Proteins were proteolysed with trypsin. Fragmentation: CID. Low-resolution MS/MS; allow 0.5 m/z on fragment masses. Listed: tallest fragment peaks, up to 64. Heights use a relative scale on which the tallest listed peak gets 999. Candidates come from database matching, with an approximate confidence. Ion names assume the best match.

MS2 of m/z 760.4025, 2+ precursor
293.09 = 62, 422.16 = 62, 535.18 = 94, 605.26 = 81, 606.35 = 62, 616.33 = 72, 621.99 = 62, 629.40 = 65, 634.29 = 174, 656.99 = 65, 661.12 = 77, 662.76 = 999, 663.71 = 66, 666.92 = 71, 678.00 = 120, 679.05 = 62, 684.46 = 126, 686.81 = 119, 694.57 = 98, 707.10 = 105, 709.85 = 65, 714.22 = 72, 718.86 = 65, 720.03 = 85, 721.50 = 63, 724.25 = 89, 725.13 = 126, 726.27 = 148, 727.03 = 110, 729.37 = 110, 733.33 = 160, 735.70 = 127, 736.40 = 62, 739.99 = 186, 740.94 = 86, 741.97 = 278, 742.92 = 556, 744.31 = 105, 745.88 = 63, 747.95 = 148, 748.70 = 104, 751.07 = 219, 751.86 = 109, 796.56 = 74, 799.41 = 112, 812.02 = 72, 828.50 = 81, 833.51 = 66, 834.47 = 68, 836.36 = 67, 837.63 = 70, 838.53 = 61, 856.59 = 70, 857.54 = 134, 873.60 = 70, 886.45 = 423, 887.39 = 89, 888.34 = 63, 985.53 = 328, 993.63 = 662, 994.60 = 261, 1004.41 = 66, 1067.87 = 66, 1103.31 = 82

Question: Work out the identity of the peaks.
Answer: [(684.46, "y6"), (799.41, "y7 +D"), (886.45, "y8 +S"), (985.53, "y9 +V"), (293.09, "b2 +YE"), (422.16, "b3 +E"), (535.18, "b4 +I"), (634.29, "b5 +V"), (836.36, "b7 +SD"), (616.33, "b5-18"), (887.39, "y8 isotope")]

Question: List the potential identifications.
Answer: YEEIVSDPLTVVR (prob. 99%)